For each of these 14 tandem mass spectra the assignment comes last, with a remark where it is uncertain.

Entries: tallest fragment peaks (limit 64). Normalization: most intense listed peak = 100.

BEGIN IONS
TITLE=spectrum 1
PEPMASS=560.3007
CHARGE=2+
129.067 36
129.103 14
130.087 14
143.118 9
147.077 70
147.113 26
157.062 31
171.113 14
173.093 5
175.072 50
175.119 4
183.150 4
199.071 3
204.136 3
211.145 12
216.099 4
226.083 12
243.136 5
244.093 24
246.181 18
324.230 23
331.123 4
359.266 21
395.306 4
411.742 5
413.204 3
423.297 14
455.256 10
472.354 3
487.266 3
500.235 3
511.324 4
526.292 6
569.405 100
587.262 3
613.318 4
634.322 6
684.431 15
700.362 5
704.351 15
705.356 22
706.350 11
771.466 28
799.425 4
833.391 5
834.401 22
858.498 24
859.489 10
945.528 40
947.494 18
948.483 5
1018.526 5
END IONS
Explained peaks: {"y1-H2O": 129.103, "y1-NH3": 130.087, "a2": 147.077, "y1": 147.113, "b2-H2O": 157.062, "b2": 175.072, "PL-CO internal": 183.150, "PL internal": 211.145, "b3-H2O": 244.093, "y2": 246.181, "PLL internal": 324.230, "b4-H2O": 331.123, "y3": 359.266, "SDPL internal": 413.204, "PLLV internal": 423.297, "y4": 472.354, "y5": 569.405, "y6": 684.431, "y7": 771.466, "y8": 858.498, "y9": 945.528}
Top candidate: SSSSSDPLLVK
Probability: 99%
Mods: none | Share of listed intensity explained: 67% | Stretches of unproven order: none

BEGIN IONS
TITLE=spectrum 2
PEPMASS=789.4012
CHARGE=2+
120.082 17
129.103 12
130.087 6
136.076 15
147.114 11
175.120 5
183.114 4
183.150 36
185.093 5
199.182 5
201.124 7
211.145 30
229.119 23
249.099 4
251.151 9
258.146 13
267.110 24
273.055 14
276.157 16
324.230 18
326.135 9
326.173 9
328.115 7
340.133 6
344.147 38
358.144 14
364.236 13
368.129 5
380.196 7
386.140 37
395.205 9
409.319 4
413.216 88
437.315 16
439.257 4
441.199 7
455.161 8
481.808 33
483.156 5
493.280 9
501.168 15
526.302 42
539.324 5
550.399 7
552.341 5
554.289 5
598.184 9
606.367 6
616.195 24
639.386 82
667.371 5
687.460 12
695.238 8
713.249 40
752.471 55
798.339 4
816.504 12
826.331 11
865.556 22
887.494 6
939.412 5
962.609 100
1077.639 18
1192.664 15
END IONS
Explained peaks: {"y1-H2O": 129.103, "y1-NH3": 130.087, "y1": 147.114, "PL-CO internal": 183.150, "LD-CO internal": 201.124, "PL internal": 211.145, "LD internal": 229.119, "HE-H2O internal": 249.099, "IH internal": 251.151, "y2-H2O": 258.146, "HE internal": 267.110, "b2": 273.055, "y2": 276.157, "PLI internal": 324.230, "DPL internal": 326.173, "DDP internal": 328.115, "LDD internal": 344.147, "a3": 358.144, "LIH internal": 364.236, "b3-H2O": 368.129, "IHE internal": 380.196, "b3": 386.140, "y3-H2O": 395.205, "y3": 413.216, "PLIL internal": 437.315, "DPLI internal": 439.257, "LDDP internal": 441.199, "y8++": 481.808, "b4-H2O": 483.156, "LIHE internal": 493.280, "b4": 501.168, "y4": 526.302, "y9++": 539.324, "PLILI internal": 550.399, "b5-H2O": 598.184, "b5": 616.195, "y5": 639.386, "PLILIH internal": 687.460, "b6-H2O": 695.238, "b6": 713.249, "y6": 752.471, "a7": 798.339, "b7": 826.331, "y7": 865.556, "b8": 939.412, "y8": 962.609, "y9": 1077.639, "y10": 1192.664}
Top candidate: C(+39.99)ELDDPLILIHEK
Probability: 75%

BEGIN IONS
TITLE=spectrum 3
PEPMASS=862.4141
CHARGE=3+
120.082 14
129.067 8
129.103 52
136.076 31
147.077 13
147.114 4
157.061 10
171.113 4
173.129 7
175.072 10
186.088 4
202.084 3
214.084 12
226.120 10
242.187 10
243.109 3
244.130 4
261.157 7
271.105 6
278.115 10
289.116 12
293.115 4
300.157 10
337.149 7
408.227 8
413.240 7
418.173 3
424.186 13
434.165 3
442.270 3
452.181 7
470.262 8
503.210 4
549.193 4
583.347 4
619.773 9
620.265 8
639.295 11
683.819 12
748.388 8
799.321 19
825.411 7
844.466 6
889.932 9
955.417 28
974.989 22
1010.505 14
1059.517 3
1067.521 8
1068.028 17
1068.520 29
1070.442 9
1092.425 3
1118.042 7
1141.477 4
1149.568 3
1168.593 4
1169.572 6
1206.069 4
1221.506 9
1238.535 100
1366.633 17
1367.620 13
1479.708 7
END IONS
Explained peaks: {"immonium F": 120.082, "AG internal": 129.067, "y1-H2O": 129.103, "immonium Y": 136.076, "a2": 147.077, "y1": 147.114, "b2-H2O": 157.061, "GL internal": 171.113, "b2": 175.072, "NA internal": 186.088, "SGG internal": 202.084, "b3-H2O": 214.084, "LK internal": 242.187, "NAG internal": 243.109, "y2-NH3": 244.130, "y2": 261.157, "b4-H2O": 271.105, "YN internal": 278.115, "b4": 289.116, "GLE internal": 300.157, "y3": 408.227, "LEGL internal": 413.240, "a5": 424.186, "b5-H2O": 434.165, "b5": 452.181, "b6-NH3": 549.193, "y11++": 619.773, "y5": 639.295, "y12++": 683.819, "y6": 799.321, "y15++": 825.411, "y16++": 889.932, "y8": 955.417, "y18++": 974.989, "y19++": 1010.505, "y20++": 1067.521, "y20++ isotope": 1068.028, "y9": 1070.442, "y10": 1141.477, "y23++": 1206.069, "y11-NH3": 1221.506, "y11": 1238.535, "y12": 1366.633, "y13": 1479.708}
Top candidate: SSGGYNAGLEGLLKPADGVC(+57.02)GC(+71.04)FNK
Probability: 75%

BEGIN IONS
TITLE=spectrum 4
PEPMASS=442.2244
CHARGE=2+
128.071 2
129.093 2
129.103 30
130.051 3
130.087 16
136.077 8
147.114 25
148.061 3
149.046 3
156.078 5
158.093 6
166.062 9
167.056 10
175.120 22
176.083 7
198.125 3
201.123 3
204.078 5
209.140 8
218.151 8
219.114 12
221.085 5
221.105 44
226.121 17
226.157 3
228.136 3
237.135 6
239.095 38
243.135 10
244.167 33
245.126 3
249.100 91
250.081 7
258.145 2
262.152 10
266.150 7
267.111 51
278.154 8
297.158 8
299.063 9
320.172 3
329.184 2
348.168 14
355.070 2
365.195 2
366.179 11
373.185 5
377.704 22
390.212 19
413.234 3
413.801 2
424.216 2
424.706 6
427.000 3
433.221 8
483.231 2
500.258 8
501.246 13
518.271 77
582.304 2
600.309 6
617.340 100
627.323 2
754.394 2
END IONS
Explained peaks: {"y1-NH3": 158.093, "y1": 175.120, "HV-CO internal": 209.140, "VQ internal": 228.136, "HV internal": 237.135, "y2-NH3": 245.126, "b2-H2O": 249.100, "y2": 262.152, "b2": 267.111, "b3-H2O": 348.168, "HVQ internal": 365.195, "b3": 366.179, "y3-NH3": 373.185, "y6++": 377.704, "y3": 390.212, "prec-H2O++": 433.221, "y4-H2O": 500.258, "y4-NH3": 501.246, "y4": 518.271, "y5-NH3": 600.309, "y5": 617.340, "y6": 754.394}
Top candidate: EHVQQSR
Probability: 99%
Mods: none | Share of listed intensity explained: 57% | Stretches of unproven order: none

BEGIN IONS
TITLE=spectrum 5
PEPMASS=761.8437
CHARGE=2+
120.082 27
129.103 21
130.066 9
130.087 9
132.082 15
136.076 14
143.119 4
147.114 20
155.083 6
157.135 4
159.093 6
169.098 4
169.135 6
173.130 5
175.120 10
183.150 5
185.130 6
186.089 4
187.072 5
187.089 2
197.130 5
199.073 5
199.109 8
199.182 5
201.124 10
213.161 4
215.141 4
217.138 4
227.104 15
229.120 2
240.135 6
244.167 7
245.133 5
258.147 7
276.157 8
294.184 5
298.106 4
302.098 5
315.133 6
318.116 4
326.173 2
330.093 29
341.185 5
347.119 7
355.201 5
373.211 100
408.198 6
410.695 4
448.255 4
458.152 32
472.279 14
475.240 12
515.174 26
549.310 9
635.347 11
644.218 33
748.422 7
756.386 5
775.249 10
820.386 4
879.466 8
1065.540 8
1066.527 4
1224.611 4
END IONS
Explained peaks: {"y1-H2O": 129.103, "y1-NH3": 130.087, "immonium Y": 136.076, "y1": 147.114, "immonium W": 159.093, "VP-CO internal": 169.135, "QG internal": 186.089, "GE internal": 187.072, "VP internal": 197.130, "PE-CO internal": 199.109, "MI-CO internal": 217.138, "PE internal": 227.104, "MI internal": 245.133, "y2-H2O": 258.147, "y2": 276.157, "a2": 302.098, "QGE internal": 315.133, "GEM internal": 318.116, "VPE internal": 326.173, "b2": 330.093, "y3-H2O": 355.201, "y3": 373.211, "MIY internal": 408.198, "b3": 458.152, "y4": 472.279, "b4": 515.174, "y5": 635.347, "b5": 644.218, "y6": 748.422, "y7": 879.466, "y9": 1065.540}
Top candidate: C(+39.99)WQGEMIYVPEK
Probability: 75%

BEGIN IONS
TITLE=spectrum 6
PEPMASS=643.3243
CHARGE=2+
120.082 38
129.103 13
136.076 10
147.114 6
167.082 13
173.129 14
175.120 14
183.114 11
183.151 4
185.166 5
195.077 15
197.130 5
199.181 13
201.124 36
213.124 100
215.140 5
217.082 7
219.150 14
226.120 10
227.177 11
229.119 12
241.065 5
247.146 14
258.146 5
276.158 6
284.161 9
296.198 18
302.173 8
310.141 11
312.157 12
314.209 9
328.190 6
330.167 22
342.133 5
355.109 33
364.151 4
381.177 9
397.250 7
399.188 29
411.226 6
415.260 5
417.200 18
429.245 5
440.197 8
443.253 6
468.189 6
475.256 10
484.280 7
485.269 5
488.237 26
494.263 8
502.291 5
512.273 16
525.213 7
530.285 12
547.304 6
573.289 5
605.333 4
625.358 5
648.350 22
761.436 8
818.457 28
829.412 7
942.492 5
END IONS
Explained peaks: {"y1": 175.120, "b2": 241.065, "b3": 355.109, "a4": 440.197, "b4": 468.189, "b5": 525.213, "y4": 547.304, "y5": 648.350, "y6": 761.436, "y7": 818.457}
Top candidate: C(+39.99)PNLGITSWVR
Probability: 75%

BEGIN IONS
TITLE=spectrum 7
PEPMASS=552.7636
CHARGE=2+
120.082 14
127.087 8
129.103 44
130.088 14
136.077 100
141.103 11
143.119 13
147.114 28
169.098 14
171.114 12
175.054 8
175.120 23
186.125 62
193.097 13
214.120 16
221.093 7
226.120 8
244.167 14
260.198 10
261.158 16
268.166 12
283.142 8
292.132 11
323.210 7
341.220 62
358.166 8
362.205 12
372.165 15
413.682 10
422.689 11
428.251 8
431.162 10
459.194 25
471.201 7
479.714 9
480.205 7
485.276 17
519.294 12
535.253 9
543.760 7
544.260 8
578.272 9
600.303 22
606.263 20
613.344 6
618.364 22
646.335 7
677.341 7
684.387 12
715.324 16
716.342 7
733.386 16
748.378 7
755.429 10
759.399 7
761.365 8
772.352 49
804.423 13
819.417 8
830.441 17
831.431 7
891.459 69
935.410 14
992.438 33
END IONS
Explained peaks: {"immonium F": 120.082, "y1-H2O": 129.103, "y1-NH3": 130.088, "y1": 147.114, "y2": 261.158, "y3": 362.205, "b6++": 372.165, "b7-H2O++": 413.682, "b7++": 422.689, "b4": 459.194, "b8-NH3++": 471.201, "b8++": 479.714, "prec-H2O++": 543.760, "prec-H2O++ isotope": 544.260, "a5": 578.272, "b5": 606.263, "y5": 646.335, "y6": 761.365}
Top candidate: M(+15.99)T(-18.01)LDFHTNK
Probability: 80%
Alternatives: M(+15.99)TLD(-18.01)FHTNK [5%]
These differ only in where the modification sits.

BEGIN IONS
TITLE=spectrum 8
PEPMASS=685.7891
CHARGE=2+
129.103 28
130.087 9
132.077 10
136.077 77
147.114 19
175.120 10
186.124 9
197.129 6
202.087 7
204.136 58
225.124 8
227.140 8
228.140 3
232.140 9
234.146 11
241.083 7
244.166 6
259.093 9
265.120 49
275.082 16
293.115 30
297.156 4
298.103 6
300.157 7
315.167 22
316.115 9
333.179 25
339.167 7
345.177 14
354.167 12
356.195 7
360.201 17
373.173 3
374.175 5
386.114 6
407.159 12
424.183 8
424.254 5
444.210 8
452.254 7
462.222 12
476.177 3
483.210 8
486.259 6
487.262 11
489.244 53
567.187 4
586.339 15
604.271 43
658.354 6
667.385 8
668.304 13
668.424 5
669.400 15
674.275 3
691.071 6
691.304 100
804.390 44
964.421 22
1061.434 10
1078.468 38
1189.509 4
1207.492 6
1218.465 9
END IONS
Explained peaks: {"immonium Y": 136.077, "y1": 175.120, "y2": 232.140, "a2": 265.120, "NC(+57.02) internal": 275.082, "b2": 293.115, "y3": 360.201, "b3": 407.159, "y4": 489.244, "b4": 567.187, "y5": 604.271, "y6-NH3": 674.275, "y6": 691.304, "y7": 804.390, "y8": 964.421, "y9-NH3": 1061.434, "y9": 1078.468}
Top candidate: YENC(+57.02)LSN(+0.98)EQGR
Probability: 99%
Mods: carbamidomethylation on C4 and deamidation on N7 | Share of listed intensity explained: 53% | Stretches of unproven order: Y1-E2

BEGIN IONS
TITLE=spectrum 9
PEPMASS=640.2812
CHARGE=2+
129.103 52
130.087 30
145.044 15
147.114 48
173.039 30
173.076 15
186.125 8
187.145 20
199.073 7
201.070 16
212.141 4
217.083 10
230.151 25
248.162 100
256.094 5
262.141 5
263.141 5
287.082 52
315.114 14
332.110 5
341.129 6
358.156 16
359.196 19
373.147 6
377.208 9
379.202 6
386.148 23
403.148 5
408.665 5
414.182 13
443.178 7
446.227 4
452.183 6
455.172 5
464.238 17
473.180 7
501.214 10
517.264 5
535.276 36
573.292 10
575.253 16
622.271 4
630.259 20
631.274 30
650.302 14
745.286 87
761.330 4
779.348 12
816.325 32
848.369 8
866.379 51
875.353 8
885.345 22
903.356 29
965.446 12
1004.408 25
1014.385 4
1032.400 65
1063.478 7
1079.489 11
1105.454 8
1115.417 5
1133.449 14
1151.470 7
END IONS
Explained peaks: -
Top candidate: no confident match

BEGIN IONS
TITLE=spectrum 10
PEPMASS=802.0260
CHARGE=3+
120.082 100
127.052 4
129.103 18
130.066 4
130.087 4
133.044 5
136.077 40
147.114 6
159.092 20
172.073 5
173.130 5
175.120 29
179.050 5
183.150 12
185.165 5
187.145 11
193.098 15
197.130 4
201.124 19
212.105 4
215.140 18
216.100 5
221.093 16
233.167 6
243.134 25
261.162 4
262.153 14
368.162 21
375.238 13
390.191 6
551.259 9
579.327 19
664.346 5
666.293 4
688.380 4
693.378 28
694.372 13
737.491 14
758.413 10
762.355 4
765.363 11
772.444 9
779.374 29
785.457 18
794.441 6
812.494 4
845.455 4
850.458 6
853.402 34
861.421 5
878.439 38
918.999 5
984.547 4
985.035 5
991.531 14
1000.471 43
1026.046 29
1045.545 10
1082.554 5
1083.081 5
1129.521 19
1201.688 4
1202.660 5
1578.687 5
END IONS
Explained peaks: {"immonium F": 120.082, "immonium C(cam)": 133.044, "immonium Y": 136.077, "immonium W": 159.092, "NG internal": 172.073, "SL-CO internal": 173.130, "y1": 175.120, "a2": 193.098, "SL internal": 201.124, "b2": 221.093, "b3": 368.162, "y3": 375.238, "y5": 579.327, "y6": 693.378, "y7": 853.402, "y8": 1000.471, "y9": 1129.521}
Top candidate: GYFAWSLGDNYEFC(+57.02)NGFTVR with an M+1 precursor
Probability: 98%
Mods: carbamidomethylation on C14 | Share of listed intensity explained: 50% | Stretches of unproven order: G1-Y2, A4-Y11, G16-F17, T18-V19

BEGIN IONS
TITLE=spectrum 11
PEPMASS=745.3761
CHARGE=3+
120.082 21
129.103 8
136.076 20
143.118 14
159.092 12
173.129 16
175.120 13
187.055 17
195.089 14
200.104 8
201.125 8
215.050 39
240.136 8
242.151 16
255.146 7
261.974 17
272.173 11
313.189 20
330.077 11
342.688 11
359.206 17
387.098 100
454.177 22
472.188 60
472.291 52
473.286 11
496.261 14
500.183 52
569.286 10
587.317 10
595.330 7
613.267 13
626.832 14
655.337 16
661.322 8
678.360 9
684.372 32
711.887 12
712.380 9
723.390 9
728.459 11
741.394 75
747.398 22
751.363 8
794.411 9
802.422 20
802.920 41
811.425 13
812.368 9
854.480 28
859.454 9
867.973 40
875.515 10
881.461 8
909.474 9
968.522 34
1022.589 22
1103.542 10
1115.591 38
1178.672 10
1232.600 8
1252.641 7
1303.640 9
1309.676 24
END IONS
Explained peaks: {"immonium F": 120.082, "LS-CO internal": 173.129, "y1": 175.120, "a2": 187.055, "GH internal": 195.089, "QA internal": 200.104, "LS internal": 201.125, "b2": 215.050, "IQ internal": 242.151, "y2-NH3": 255.146, "y2": 272.173, "IQA internal": 313.189, "b3": 330.077, "y6++": 342.688, "y3": 359.206, "b4": 387.098, "a5": 472.188, "y4": 472.291, "b5": 500.183, "y5": 587.317, "b6": 613.267, "y11++": 626.832, "y12++": 655.337, "y6": 684.372, "y13++": 711.887, "y7-H2O": 723.390, "y7": 741.394, "y14++": 747.398, "y15-H2O++": 802.422, "y15-NH3++": 802.920, "y15++": 811.425, "b8": 812.368, "y8": 854.480, "y16-NH3++": 859.454, "y16++": 867.973, "y9": 968.522, "y10": 1115.591, "y11": 1252.641, "y12": 1309.676}
Top candidate: C(+39.99)ADGIIQAIGHFNLGPDLSPR
Probability: 75%

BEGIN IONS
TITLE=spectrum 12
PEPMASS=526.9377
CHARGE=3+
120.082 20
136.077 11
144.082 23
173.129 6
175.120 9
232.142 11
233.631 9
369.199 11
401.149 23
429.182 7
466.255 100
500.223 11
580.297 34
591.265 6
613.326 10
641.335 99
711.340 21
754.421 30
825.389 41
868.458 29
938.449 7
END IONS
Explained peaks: {"y1": 175.120, "y2": 232.142, "y4++": 233.631, "y3": 369.199, "b4": 429.182, "y4": 466.255, "y5": 580.297, "b6": 641.335, "y6": 711.340, "b7": 754.421, "y7": 825.389, "b8": 868.458}
Top candidate: M(+15.99)LD(-18.01)AVLLNMNPHGR
Probability: 85%
Mods: oxidation on M1 and dehydration on D3 | Share of listed intensity explained: 77% | Stretches of unproven order: M1-A4, V5-L6

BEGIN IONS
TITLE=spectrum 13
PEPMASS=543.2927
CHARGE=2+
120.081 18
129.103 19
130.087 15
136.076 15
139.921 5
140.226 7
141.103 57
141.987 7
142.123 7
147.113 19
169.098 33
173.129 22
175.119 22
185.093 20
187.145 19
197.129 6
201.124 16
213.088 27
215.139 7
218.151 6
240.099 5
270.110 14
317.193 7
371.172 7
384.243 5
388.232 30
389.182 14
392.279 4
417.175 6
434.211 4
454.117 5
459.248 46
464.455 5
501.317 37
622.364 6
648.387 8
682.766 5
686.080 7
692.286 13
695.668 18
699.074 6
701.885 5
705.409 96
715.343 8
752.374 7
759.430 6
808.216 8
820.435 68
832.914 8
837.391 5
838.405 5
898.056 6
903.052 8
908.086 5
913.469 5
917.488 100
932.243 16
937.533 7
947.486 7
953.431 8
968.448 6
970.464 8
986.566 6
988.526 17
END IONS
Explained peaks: {"immonium F": 120.081, "a2": 141.103, "b2": 169.098, "y1": 175.119, "PD-CO internal": 185.093, "PD internal": 213.088, "PDG internal": 270.110, "y3": 317.193, "y4": 388.232, "y9++": 459.248, "y5": 501.317, "y6": 648.387, "y7": 705.409, "y8": 820.435, "y9": 917.488, "y10": 988.526}
Top candidate: PAPDGFLAAAR
Probability: 99%
Mods: none | Share of listed intensity explained: 59% | Stretches of unproven order: none

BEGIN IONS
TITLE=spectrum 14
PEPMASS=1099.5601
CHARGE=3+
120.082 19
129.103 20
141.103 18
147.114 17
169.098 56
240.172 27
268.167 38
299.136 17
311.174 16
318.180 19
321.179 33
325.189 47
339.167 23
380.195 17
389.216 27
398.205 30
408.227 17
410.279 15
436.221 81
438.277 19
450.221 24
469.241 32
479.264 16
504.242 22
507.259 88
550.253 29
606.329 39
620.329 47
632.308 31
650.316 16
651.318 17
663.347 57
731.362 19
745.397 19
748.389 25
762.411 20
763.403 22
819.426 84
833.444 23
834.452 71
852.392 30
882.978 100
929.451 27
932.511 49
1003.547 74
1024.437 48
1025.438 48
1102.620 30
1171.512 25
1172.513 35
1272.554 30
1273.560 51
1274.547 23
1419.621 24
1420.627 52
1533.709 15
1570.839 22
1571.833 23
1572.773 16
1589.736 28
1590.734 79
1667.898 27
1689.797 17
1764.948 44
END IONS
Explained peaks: {"immonium F": 120.082, "y1-H2O": 129.103, "y1": 147.114, "b4-H2O": 299.136, "y3": 321.179, "b5-H2O": 398.205, "y4": 450.221, "b6-H2O": 469.241, "PPPEE internal": 550.253, "y6": 620.329, "b7-H2O": 632.308, "b7": 650.316, "b7 isotope": 651.318, "y7-NH3": 731.362, "b8-H2O": 745.397, "y7": 748.389, "b8": 763.403, "y8": 819.426, "y16++": 834.452, "y17++": 882.978, "y9": 932.511, "y10": 1003.547, "y11": 1102.620, "y15": 1570.839, "y15 isotope": 1571.833, "y16": 1667.898, "y17": 1764.948}
Top candidate: SAASVAYISFGTVM(+15.99)EPPPEELVAIAQGLESSK with an M+2 precursor
Probability: 90%
Mods: oxidation on M14 | Share of listed intensity explained: 43% | Stretches of unproven order: S1-Y7, S9-E15, P18-L21, G27-L28

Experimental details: Sample source (organism): Arabidopsis thaliana. For digestion, trypsin was used. Instrument | Q Exactive.